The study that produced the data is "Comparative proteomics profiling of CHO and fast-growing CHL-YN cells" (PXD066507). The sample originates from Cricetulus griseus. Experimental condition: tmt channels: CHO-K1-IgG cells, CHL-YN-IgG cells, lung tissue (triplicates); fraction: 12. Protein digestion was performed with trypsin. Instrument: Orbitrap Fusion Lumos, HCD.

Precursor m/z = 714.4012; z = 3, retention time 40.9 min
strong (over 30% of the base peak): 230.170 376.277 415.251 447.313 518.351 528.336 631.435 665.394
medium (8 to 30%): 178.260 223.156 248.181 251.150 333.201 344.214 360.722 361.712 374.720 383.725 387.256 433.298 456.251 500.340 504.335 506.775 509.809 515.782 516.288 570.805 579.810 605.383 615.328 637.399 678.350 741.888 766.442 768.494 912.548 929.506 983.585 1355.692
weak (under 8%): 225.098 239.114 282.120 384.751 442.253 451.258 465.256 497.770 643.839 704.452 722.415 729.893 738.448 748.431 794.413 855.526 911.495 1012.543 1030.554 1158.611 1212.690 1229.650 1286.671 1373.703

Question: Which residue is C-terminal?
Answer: Lysine (K)

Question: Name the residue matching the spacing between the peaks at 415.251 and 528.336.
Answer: A difference of 113.085 is observed; it matches leucine or isoleucine (L/I), residue mass 113.084.

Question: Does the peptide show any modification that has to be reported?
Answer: Yes. Present: a TMT 6/10/11-plex tag on the N-terminus and a TMT 6/10/11-plex tag on K16.

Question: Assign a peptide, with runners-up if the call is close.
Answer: {"(+229.16)-NAIHTYTQAGSHLAAK(+229.16)": 0.99}

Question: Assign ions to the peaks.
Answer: 223.16 is int(IH-CO), 225.10 is int(SH), 230.17 is whole tag, 239.11 is int(HT), 251.15 is int(IH), 282.12 is int(GSH), 333.20 is b4^2+, 344.21 is b1, 374.72 is b5-H2O^2+, 376.28 is y1, 383.73 is b5^2+, 384.75 is y5^2+, 387.26 is a2, 415.25 is b2, 447.31 is y2, 456.25 is b6-H2O^2+, 465.26 is b6^2+, 500.34 is a3, 506.78 is b7-H2O^2+, 515.78 is b7^2+, 516.29 is b7^2+ isotope, 518.35 is y3, 528.34 is b3, 570.81 is b8-H2O^2+, 579.81 is b8^2+, 615.33 is b9^2+, 631.44 is y4, 637.40 is a4, 643.84 is b10^2+, 665.39 is b4, 678.35 is b11-H2O^2+, 738.45 is a5, 748.43 is b5-H2O, 766.44 is b5, 768.49 is y5, 855.53 is y6, 911.50 is b6-H2O, 912.55 is y7, 929.51 is b6, 983.59 is y8, 1012.54 is b7-H2O, 1030.55 is b7, 1158.61 is b8, 1212.69 is y10, 1229.65 is b9, 1286.67 is b10, 1355.69 is b11-H2O, 1373.70 is b11

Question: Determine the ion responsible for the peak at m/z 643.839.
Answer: The peak at m/z 643.839 comes from b10^2+, that is, the first 10 residues (NAIHTYTQAG), charge 2+.

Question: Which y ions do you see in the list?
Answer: y1, y2, y3, y4, y5, y6, y7, y8 and y10.

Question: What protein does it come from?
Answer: Catalase (Cat, G3GYY6), residues 535 to 550.